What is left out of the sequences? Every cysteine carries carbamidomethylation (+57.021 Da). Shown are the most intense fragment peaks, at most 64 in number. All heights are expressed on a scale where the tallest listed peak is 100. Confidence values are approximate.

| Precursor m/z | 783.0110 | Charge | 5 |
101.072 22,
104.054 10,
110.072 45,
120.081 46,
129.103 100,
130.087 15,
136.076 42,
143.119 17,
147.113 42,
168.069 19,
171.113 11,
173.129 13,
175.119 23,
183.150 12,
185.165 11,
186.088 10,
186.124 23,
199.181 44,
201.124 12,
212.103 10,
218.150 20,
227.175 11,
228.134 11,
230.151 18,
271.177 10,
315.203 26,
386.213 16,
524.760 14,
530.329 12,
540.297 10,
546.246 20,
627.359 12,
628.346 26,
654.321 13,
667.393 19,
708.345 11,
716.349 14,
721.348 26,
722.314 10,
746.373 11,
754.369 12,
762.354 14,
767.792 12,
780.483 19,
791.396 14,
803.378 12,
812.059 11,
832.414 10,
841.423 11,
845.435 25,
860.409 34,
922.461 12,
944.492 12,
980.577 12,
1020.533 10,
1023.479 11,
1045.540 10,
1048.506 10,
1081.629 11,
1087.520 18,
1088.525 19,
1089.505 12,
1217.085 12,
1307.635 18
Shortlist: {"LIKDSVQHLQTLTQSGADQHEAWNQTTVIHLQAAK as its M+1 isotope": "probable"}
Modified residues: none
Protein: Peroxisomal acyl-coenzyme A oxidase 2 (ACOX2, Q99424)
Taxon: Homo sapiens
Precursor neutral mass: 3910.019 Da (M+1 peak)
Residues the ladder does not order: K3-T13, Q14-A17, D18-Q25, T27-V28, L31-A33
Explained peaks: 129.10 = y1-H2O, 110.07 = imm(H), 199.18 = a2, 147.11 = y1, 101.07 = imm(Q), 218.15 = y2, 780.48 = y7, 667.39 = y6, 130.09 = y1-NH3, 1217.09 = y22²⁺, 201.12 = y2-NH3, 530.33 = y5, 980.58 = y9, 227.18 = b2, 1081.63 = y10, 271.18 = y3-H2O, 1045.54 = y18²⁺, 540.30 = b5-NH3

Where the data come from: Taxon: Homo sapiens. Experimental condition: material: liver tissue; method: LC-MS/MS, Q Exactive HF. The protein sample was treated with trypsin for digestion. Fragmentation | HCD.